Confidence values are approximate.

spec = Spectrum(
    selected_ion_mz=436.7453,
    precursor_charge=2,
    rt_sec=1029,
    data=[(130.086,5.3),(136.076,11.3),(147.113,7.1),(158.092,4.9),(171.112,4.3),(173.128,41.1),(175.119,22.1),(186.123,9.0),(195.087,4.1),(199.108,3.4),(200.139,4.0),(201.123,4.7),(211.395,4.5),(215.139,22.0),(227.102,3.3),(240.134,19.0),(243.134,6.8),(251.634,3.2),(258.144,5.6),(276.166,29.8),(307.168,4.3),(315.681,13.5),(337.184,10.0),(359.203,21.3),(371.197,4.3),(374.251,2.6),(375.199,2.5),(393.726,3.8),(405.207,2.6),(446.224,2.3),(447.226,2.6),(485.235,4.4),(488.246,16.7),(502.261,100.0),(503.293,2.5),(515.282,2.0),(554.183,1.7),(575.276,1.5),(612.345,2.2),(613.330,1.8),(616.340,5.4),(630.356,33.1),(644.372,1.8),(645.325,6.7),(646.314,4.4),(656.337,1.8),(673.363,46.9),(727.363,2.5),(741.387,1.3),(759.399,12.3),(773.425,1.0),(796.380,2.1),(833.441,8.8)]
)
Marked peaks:
- 175.119: y1 +R
- 276.166: y2 +T
- 405.207: y3 +E
- 502.261: y4 +P
- 251.634: y4^2+
- 630.356: y5 +K
- 315.681: y5^2+
- 759.399: y6 +E
- 243.134: b2 +LE
- 158.092: y1-NH3
- 485.235: y4-NH3
- 612.345: y5-H2O
- 613.330: y5-NH3
- 307.168: y5-NH3^2+
- 741.387: y6-H2O
- 371.197: y6-H2O^2+
- 215.139: a2
- 199.108: internal PE-CO
- 227.102: internal PE
Best candidate: LEKPETR
Confidence: high
Alternative assignments: none found
Modifications: none | Intensity explained: 50% | Bond coverage: 6 of 6 | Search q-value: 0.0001 | Protein match: Integrator complex subunit 12 (Ints12, Q9D168) | Species: Mus musculus
Probably mixed in: SLGKEPSR/2 at m/z 437.24, with b2 201.123, b3 258.144, y3 359.203, y4 488.246, b5 515.282, y5 616.340, y6 673.363

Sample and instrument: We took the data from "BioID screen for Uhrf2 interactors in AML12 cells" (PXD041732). The origin of the sample is Mus musculus. Recorded for this sample: strain: AML12; material: hepatocyte cell line cells; genotype: doxycycline-inducible Uhrf2-BioID; treatment: doxycycline + MG-132; dose: doxycycline 10 ug/ml, MG-132 5 uM; medium: DMEM, 10% FBS, 1% penicillin/streptomycin, 50 uM biotin; extract: streptavidin pull-down of biotinylated proteins. Protein digestion was performed with trypsin. Run on Q Exactive HF.